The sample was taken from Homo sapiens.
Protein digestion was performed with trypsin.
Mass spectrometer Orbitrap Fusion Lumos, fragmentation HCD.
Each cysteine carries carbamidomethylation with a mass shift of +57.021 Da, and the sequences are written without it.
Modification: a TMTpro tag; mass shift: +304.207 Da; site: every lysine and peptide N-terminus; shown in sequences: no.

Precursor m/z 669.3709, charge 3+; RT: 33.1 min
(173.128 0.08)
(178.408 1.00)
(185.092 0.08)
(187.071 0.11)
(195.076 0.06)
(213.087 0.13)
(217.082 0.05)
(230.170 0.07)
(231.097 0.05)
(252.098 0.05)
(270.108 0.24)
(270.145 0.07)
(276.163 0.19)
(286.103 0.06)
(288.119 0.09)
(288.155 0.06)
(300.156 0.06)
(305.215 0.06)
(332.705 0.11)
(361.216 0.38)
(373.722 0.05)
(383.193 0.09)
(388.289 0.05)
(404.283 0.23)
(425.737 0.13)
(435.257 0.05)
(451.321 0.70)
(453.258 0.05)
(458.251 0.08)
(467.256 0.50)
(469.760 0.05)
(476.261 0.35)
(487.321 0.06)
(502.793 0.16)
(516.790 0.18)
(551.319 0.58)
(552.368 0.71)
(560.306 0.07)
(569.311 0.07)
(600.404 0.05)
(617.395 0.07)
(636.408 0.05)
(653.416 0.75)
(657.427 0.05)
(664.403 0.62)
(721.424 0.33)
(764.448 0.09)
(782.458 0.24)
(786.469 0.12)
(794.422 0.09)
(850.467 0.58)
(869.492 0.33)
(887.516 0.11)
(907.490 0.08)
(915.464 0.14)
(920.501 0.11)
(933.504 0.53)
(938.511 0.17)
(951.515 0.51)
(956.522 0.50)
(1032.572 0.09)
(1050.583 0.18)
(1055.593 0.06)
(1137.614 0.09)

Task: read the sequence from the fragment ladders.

Precursor neutral mass is 2005.091 Da (m/z 669.3709, charge state 3+).

We read the y series from the C-terminus, starting from water plus a proton (19.018):
y1 451.321: +432.303 = K(+304.21)
y2 552.368: +101.047 = T
y3 653.416: +101.048 = T
y4 782.458: +129.042 = E
y5 869.492: +87.034 = S
y6 956.522: +87.030 = S
y7 1055.593: +99.071 = V
Remainder from the last y ion to MH+: 950.51 = a gap (residues unknown)

b ions, from the N-terminus, starting at a proton (1.007):
b1 404.283: +403.276 = V with the terminal +304.21
b2 551.319: +147.036 = M(+15.99)
b3 664.403: +113.084 = L/I
b4 721.424: +57.021 = G
b5 850.467: +129.043 = E
b6 951.515: +101.048 = T
b7 1050.583: +99.068 = V
b8 1137.614: +87.031 = S

The peptide that matches is VM[Oxidation]LGETVSSETTK, with a calculated mass of 2005.090 Da. Note that the steps do not separate L from I.

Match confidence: 99%
Assignments: y1 451.32, y2 552.37, y3 653.42, y4 782.46, y5 869.49, y6 956.52, y7 1055.59, b1 404.28, b2 551.32, b3 664.40, b4 721.42, b5 850.47, b6 951.52, b7 1050.58, b8 1137.61, y4-H2O 764.45, y6-H2O 938.51, y6-H2O++ 469.76, b2-CH4SO 487.32, b3-CH4SO 600.40, b4-CH4SO 657.43, b5-CH4SO 786.47, b6-CH4SO 887.52, b6-H2O 933.50, b7-H2O 1032.57, a3 636.41, int GE 187.07, int ET-H2O 213.09, int SE 217.08, int ET 231.10, int GET-H2O 270.11, int TVS-H2O 270.15, int GET 288.12, int TVS 288.16, int LGE 300.16, tag ion 305.22